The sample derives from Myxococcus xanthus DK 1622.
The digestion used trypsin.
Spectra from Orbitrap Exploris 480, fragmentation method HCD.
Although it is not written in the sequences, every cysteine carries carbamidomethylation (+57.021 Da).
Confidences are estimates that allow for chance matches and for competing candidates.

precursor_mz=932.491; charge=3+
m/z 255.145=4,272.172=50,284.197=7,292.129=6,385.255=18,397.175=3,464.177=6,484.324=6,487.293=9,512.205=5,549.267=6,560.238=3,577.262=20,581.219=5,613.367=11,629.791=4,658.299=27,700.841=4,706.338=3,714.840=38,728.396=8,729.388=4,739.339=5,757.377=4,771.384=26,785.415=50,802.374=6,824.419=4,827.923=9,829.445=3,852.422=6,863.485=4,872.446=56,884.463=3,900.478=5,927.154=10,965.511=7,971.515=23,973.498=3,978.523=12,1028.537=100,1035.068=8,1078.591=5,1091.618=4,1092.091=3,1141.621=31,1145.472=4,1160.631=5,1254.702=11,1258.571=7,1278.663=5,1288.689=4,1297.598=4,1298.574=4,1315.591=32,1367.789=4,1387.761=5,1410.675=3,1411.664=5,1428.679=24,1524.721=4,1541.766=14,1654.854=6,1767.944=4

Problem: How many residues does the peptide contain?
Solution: Peptide length = 27 residues.

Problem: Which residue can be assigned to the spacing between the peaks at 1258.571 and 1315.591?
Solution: A residue mass of 57.021, that of glycine (G), matches the observed gap of 57.020.

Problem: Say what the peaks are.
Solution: 272.172 is y2 +PR, 385.255 is y3 +L, 484.324 is y4 +V, 613.367 is y5 +E, 728.396 is y6 +D, 785.415 is y7 +G, 872.446 is y8 +S, 971.515 is y9 +V, 1028.537 is y10 +G, 1141.621 is y11 +L, 1254.702 is y12 +L, 1367.789 is y13 +L, 292.129 is b2 +YQ, 464.177 is b4 +GD, 577.262 is b5 +L, 802.374 is b7 +PQ, 1258.571 is b12, 1315.591 is b13 +G, 1428.679 is b14 +L, 1541.766 is b15 +L, 1654.854 is b16 +L, 255.145 is y2-NH3, 560.238 is b5-NH3, 1298.574 is b13-NH3, 1410.675 is b14-H2O, 1524.721 is b15-NH3, 549.267 is a5, 284.197 is int LGL

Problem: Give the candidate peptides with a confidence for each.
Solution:
1. YQGDLPQGNDGLGLLLLGVSGDEVLPR (0.99)

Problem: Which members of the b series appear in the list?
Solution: b2, b4, b5, b7, b12, b13, b14, b15 and b16.

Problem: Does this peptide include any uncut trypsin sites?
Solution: No.